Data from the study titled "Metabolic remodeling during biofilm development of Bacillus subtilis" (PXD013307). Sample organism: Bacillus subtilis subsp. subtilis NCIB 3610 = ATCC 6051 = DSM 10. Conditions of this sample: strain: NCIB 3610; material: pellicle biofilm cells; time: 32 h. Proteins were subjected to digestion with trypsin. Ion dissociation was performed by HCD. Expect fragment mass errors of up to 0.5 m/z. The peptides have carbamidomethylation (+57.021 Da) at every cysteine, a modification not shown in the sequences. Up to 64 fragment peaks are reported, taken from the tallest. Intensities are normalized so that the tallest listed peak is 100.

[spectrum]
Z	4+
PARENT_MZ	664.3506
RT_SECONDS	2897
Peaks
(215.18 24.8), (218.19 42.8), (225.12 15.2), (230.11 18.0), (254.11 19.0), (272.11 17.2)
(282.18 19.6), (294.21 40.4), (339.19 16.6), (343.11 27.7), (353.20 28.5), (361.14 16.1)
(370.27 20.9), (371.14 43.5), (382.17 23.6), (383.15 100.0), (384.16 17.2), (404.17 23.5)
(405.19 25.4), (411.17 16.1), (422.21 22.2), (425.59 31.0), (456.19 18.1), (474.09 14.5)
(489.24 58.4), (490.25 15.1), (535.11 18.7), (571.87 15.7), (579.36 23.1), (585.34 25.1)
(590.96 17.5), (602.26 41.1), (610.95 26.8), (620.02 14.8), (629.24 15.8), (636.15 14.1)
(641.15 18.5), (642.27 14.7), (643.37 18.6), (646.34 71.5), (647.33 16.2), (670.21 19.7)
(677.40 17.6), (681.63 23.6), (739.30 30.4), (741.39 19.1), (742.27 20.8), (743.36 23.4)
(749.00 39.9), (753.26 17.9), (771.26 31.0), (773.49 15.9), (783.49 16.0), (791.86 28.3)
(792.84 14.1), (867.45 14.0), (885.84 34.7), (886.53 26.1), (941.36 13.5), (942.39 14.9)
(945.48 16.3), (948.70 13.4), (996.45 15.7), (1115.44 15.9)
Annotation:
- b(2) or b(4)^2+, 215.18
- y(2), 218.19
- y(7)^2+, 370.27
- b(4)-H2O, 411.17
- y(5), 489.24
- y(5) M+1, 490.25
- y(6), 602.26
- y(12)^2+, 677.40
- y(7), 739.30
- y(13)^2+, 741.39
- b(8)-H2O, 753.26
- b(8), 771.26
- b(15)^2+, 773.49
- y(14)^2+, 791.86
- y(8), 867.45
- y(16)^2+, 885.84
- b(10), 941.36
- y(17)^2+, 942.39
- y(9), 996.45
Peptide: TLTISDT(-h2o)GIGMTKDELEQHLGTIAK
Est. probability: 0.25
Close rivals: TLT(-h2o)ISDTGIGMTKDELEQHLGTIAK (prob. 0.20); TLTIS(-h2o)DTGIGMTKDELEQHLGTIAK (prob. 0.20); TLTISD(-h2o)TGIGMTKDELEQHLGTIAK (prob. 0.15)
Same sequence; the site is what is uncertain.